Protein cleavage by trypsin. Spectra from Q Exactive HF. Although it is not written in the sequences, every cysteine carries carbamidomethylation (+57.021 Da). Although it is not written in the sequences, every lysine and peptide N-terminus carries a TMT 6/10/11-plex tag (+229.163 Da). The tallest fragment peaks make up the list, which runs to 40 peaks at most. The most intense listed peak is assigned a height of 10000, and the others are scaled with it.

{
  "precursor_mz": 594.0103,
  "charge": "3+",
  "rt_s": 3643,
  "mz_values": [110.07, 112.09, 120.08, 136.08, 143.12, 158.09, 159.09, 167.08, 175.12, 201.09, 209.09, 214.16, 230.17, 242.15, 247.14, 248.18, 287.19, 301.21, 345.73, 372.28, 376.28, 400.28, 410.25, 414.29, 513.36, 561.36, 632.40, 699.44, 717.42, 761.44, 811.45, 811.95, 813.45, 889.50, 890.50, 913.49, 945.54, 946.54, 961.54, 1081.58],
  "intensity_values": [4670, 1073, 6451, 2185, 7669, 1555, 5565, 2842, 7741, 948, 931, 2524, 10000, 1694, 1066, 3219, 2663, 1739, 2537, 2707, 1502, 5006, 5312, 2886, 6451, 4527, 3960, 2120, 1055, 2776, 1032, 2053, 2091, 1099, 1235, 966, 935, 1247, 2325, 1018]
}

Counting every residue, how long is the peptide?
Length: 11 residues.

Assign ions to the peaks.
y1+ +R = 175.12 | y4++ +SAK = 345.73 | y5++ +E = 410.25 | y7+ +FD = 1081.58 | b1+ +G = 287.19 | b2+ +I = 400.28 | b3+ +L = 513.36 | b4+ +W = 699.44 | b6+ +FD = 961.54 | y1-NH3+ = 158.09 | a2+ = 372.28 | immonium R-NH3 = 112.09 | immonium F = 120.08 | immonium W = 159.09 | whole tag = 230.17

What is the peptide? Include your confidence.
GILWFDESAKR - firm

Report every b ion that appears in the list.
b1, b2, b3, b4 and b6.

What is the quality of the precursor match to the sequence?
The calculated m/z is 594.0101, so the error is +0.3 ppm.